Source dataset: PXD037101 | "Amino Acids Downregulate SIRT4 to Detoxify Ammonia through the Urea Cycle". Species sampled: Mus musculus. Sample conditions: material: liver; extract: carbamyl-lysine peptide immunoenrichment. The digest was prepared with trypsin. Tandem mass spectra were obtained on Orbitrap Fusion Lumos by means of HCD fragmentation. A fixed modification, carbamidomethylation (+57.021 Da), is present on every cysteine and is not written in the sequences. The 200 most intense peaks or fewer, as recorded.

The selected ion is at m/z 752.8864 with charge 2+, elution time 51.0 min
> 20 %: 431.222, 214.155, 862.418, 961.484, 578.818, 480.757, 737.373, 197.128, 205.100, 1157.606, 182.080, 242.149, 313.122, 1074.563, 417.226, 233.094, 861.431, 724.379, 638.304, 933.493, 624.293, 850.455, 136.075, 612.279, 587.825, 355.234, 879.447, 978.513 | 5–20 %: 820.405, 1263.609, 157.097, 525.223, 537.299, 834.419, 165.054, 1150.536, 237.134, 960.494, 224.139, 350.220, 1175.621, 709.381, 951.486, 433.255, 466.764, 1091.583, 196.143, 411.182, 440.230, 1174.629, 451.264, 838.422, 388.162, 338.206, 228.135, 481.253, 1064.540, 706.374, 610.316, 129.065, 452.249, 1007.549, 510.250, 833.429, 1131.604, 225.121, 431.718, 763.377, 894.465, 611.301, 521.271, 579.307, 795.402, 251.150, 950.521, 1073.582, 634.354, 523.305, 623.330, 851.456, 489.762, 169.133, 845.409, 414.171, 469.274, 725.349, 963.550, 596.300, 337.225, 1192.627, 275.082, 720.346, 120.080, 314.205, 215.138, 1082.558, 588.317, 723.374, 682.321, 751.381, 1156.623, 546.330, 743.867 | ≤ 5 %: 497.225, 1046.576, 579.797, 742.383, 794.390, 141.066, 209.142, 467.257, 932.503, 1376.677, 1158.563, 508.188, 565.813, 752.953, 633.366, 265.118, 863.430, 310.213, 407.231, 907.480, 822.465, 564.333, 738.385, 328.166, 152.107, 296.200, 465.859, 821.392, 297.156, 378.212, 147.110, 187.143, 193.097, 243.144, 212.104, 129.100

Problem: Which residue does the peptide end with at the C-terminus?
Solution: Y = tyrosine.

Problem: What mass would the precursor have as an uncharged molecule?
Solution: It is 1503.758 Da, since (m/z − 1.00728) × 2 gives that value.

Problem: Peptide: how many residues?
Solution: 12 residues.

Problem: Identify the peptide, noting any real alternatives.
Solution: QLLNCLHVITMY, near certain

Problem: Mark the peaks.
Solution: 136.075 imm. Y, 182.080 y1, 187.143 int IT-28, 197.128 int IT-18, 205.100 int TM-28, 214.155 a2, 215.138 int IT, 224.139 b2-18, 225.121 b2-17, 228.135 int LN, 233.094 int TM, 237.134 int HV, 242.149 b2, 251.150 int LH, 275.082 int NC, 313.122 y2, 314.205 int VIT, 337.225 b3-18, 338.206 b3-17, 350.220 int LHV, 355.234 b3, 388.162 int LNC, 411.182 int CLH, 414.171 y3, 431.222 b7-18^2, 431.718 b7-17^2, 440.230 b7^2, 451.264 b4-18, 452.249 b4-17, 469.274 b4, 480.757 b8-18^2, 489.762 b8^2, 510.250 int CLHV, 525.223 int NCLH, 537.299 b9-18^2, 587.825 b10-18^2, 588.317 b10-17^2, 611.301 b5-18, 612.279 b5-17, 724.379 b6-18, 742.383 b6, 743.867 precursor-18^2, 763.377 y6, 851.456 a7, 861.431 b7-18, 862.418 b7-17, 863.430 b7-17 M+1, 879.447 b7, 950.521 a8, 960.494 b8-18, 961.484 b8-17, 978.513 b8, 1073.582 b9-18, 1074.563 b9-17, 1091.583 b9, 1150.536 y9, 1174.629 b10-18, 1175.621 b10-17, 1263.609 y10

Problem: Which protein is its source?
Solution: Glycogen phosphorylase, liver form (Pygl, Q9ET01), residues 577 to 588.